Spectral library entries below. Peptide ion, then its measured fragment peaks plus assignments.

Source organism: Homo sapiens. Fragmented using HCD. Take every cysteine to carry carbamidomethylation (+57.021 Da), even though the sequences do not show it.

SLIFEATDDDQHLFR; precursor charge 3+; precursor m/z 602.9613
129.102: 23
130.086: 13
136.076: 29
143.118: 10
145.098: 7
147.113: 19
155.082: 8
157.134: 6
158.092: 6 <y(1)-17>
159.092: 4
169.134: 9
171.113: 10
173.092: 18
173.129: 100 <a(2)>
175.119: 30 <y(1)>
181.097: 7
183.113: 4 <b(2)-18>
185.092: 4
186.091: 9
187.144: 30
191.103: 12
197.129: 11
199.181: 6
201.087: 7
201.105: 3
201.124: 61 <b(2)>
203.102: 17
205.100: 7
212.139: 4
213.087: 12
215.139: 26
217.136: 3
219.112: 6
227.175: 3
229.119: 4
230.077: 10
231.097: 13
233.096: 9
233.165: 66
240.135: 8
244.165: 17
249.123: 34
258.145: 12
261.160: 37
276.134: 4
277.118: 34
278.153: 6 <y(4)-17^2>
284.124: 4
292.129: 7
313.187: 3
314.206: 8 <b(3)>
315.166: 7
322.187: 30 <y(2)>
341.183: 7
341.218: 8
343.234: 15
348.155: 9 <internal FEA>
358.211: 13
388.222: 7
435.272: 23 <y(3)>
456.318: 4
475.221: 6
487.299: 11
496.260: 4
523.232: 5
572.332: 20 <y(4)>
573.762: 10 <y(9)^2>
609.283: 11 <y(10)^2>
630.358: 4
664.799: 9 <y(11)-18^2>
675.405: 11
683.366: 8 <y(5)-17>
699.450: 6
700.390: 25 <y(5)>
715.409: 23
722.351: 10
731.381: 16
732.396: 14
777.428: 9
786.410: 4
802.424: 4
815.418: 15 <y(6)>
832.421: 21
835.427: 9
859.523: 6
862.480: 29
888.480: 3
915.503: 4
930.450: 18 <y(7)>
945.515: 21
960.524: 9
973.574: 3
974.578: 10
990.573: 10
1035.544: 6
1045.469: 27 <y(8)>
1092.578: 7
1146.515: 25 <y(9)>
1217.552: 28 <y(10)>
1346.597: 7 <y(11)>
Reliability: very strong, 99%

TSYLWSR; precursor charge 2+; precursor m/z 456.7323
116.071: 12
118.086: 6
120.081: 4
127.087: 5
129.052: 4
136.076: 70 <immonium Y>
143.082: 6
155.082: 6
159.092: 5 <immonium W>
161.093: 37 <a(2)>
171.076: 4 <b(2)-18>
173.279: 2
175.119: 16 <y(1)>
181.046: 2
183.149: 3
189.087: 30 <b(2)>
189.102: 3
213.993: 3
223.107: 4
231.020: 15
232.003: 6
239.090: 22
239.162: 3
240.170: 3
241.068: 13
245.125: 4 <y(2)-17>
249.159: 15
255.018: 3
262.120: 3
262.151: 14 <y(2)>
264.261: 2
284.009: 7
334.141: 20 <b(3)-18>
350.983: 4
359.246: 3
402.240: 3
404.722: 6
437.955: 4
442.774: 3
448.231: 70 <y(3)>
454.984: 4
460.291: 3
465.956: 57
515.334: 6
556.321: 5
561.315: 76 <y(4)>
643.391: 15
724.379: 100 <y(5)>
756.469: 5
796.101: 4
811.414: 31 <y(6)>
Reliability: very strong, 99%

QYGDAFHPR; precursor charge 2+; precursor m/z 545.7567
110.072: 20 <immonium H>
111.966: 2
120.081: 4 <immonium F>
129.102: 7
130.086: 2
136.076: 15 <immonium Y>
147.113: 4
155.080: 3
157.134: 3
159.640: 3
174.070: 3
175.119: 17 <y(1)>
183.149: 3
208.694: 3
217.611: 3
237.190: 3
246.070: 4
246.123: 37
247.107: 36
264.135: 28 <a(2)>
272.171: 81 <y(2)>
274.118: 8 <b(2)-18>
275.101: 10 <b(2)-17>
278.653: 4 <y(4)^2>
314.170: 6 <y(5)^2>
383.333: 4
400.693: 4
409.230: 46 <y(3)>
419.155: 4
446.167: 20 <b(4)-18>
446.723: 18
447.153: 31 <b(4)-17>
518.190: 8 <b(5)-17>
528.223: 6
536.752: 100 <parent-18^2>
549.321: 4
556.302: 21 <y(4)>
596.455: 5
627.334: 56 <y(5)>
742.362: 6 <y(6)>
799.381: 79 <y(7)>
806.207: 5
963.450: 7
Reliability: very strong, 99%

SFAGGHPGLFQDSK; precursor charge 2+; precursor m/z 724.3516
101.072: 7 <immonium Q>
110.072: 25 <immonium H>
120.081: 13 <immonium F>
129.103: 29 <y(1)-18>
130.087: 11 <y(1)-17>
136.076: 3
147.113: 22 <y(1)>
152.082: 3
167.093: 4 <internal GH-28>
171.113: 3 <internal GL>
175.119: 4
186.088: 5 <internal AGG>
195.088: 4 <internal GH>
207.113: 55 <a(2)>
216.135: 7 <y(2)-18>
221.989: 2
222.002: 2
224.115: 3
234.145: 46 <y(2)>
235.108: 28 <b(2)>
235.119: 2 <internal HP>
244.093: 2 <internal QD>
245.092: 10
252.110: 6 <internal GGH>
268.166: 3 <internal PGL>
276.135: 4 <internal FQ>
276.171: 5
288.135: 4 <b(3)-18>
294.182: 33
295.152: 9
302.114: 17
306.145: 6 <b(3)>
316.107: 2
319.140: 22
323.147: 9 <internal AGGH>
327.147: 3
349.172: 11 <y(3)>
350.182: 4
360.192: 2
398.182: 3
402.177: 6 <b(5)-18>
404.229: 4
405.212: 4
412.161: 3
422.239: 2
430.173: 49
442.220: 2
446.233: 3 <y(8)^2>
459.221: 4 <y(4)-18>
460.203: 4 <y(4)-17>
470.218: 3
470.729: 3
477.231: 10 <y(4)>
479.263: 4
505.758: 3 <y(9)-18^2>
511.241: 2
514.762: 5 <y(9)^2>
529.252: 40 <a(6)>
532.219: 2
539.236: 9 <b(6)-18>
543.290: 4 <internal PGLFQ>
557.247: 36 <b(6)>
567.292: 9
571.784: 10 <y(11)^2>
577.241: 4
599.388: 9
607.302: 23 <y(12)^2>
619.339: 11
624.300: 12 <y(5)>
658.320: 15 <internal PGLFQD>
680.836: 6 <y(13)^2>
705.337: 3
706.322: 8
711.321: 2 <b(8)>
715.352: 4 <parent-18^2>
715.854: 6 <parent-18^2 13C>
716.368: 3
737.381: 5 <y(6)>
745.349: 3
763.362: 3
794.404: 10 <y(7)>
796.413: 3 <a(9)>
824.406: 6 <b(9)>
873.448: 8 <y(8)-18>
891.458: 100 <y(8)>
909.424: 4
939.448: 4
940.451: 7
943.476: 2 <a(10)>
971.474: 6 <b(10)>
980.460: 7
1010.506: 2 <y(9)-18>
1028.518: 4 <y(9)>
1036.522: 3
1085.534: 4 <y(10)>
1099.533: 5 <b(11)>
1142.560: 13 <y(11)>
1213.599: 12 <y(12)>
1214.567: 20 <b(12)>
1301.594: 3 <b(13)>
Reliability: very strong, 99%

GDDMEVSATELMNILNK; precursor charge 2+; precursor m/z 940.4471
130.087: 14 <y(1)-17>
136.076: 100
147.113: 25 <y(1)>
159.092: 40
171.076: 7
173.056: 15 <b(2)>
173.129: 7
175.119: 27
183.113: 15
201.124: 22
209.093: 8
213.088: 30
216.098: 14
219.079: 21
226.119: 22
228.134: 16
229.119: 7
231.097: 12
242.150: 7
244.129: 12 <y(2)-17>
246.089: 6
247.075: 20
261.091: 30
261.156: 81 <y(2)>
265.118: 76
266.151: 6
283.144: 17
288.083: 88 <b(3)>
292.129: 6
293.113: 90
299.172: 21
311.139: 14
312.155: 21
319.165: 6
325.116: 15
342.131: 29
343.127: 35
344.183: 7 <internal TEL>
348.193: 6
359.133: 6
359.175: 16 <internal LMN>
368.162: 7
371.118: 6
371.159: 6
372.104: 7
374.240: 73 <y(3)>
376.115: 29
399.115: 24
405.215: 7
411.114: 6
419.123: 8 <b(4)>
422.156: 18
441.194: 6
456.245: 6
462.231: 24
463.242: 6
472.168: 18
472.258: 13 <internal LMNI>
484.240: 14
487.197: 8
487.325: 43 <y(4)>
498.184: 7
502.248: 7
505.194: 43
520.174: 6 <a(5)>
523.205: 6
530.158: 14 <b(5)-18>
548.167: 29 <b(5)>
575.318: 13
601.375: 43
602.219: 16
604.260: 7
647.232: 7 <b(6)>
650.391: 22
702.351: 7
732.409: 24 <y(6)>
738.386: 7
772.357: 6
778.445: 13
825.393: 27
843.392: 6
845.496: 22 <y(7)>
860.419: 14
885.443: 6
948.556: 36
953.451: 61
974.532: 14 <y(8)>
980.533: 7
1066.540: 40
1075.575: 32 <y(9)>
1111.621: 37
1146.623: 17 <y(10)>
1147.624: 18 <y(10) 13C>
1165.607: 36
1167.591: 7
1216.625: 6 <y(11)-17>
1233.653: 63 <y(11)>
1258.692: 44
1332.735: 34
1394.696: 6
Reliability: very strong, 99%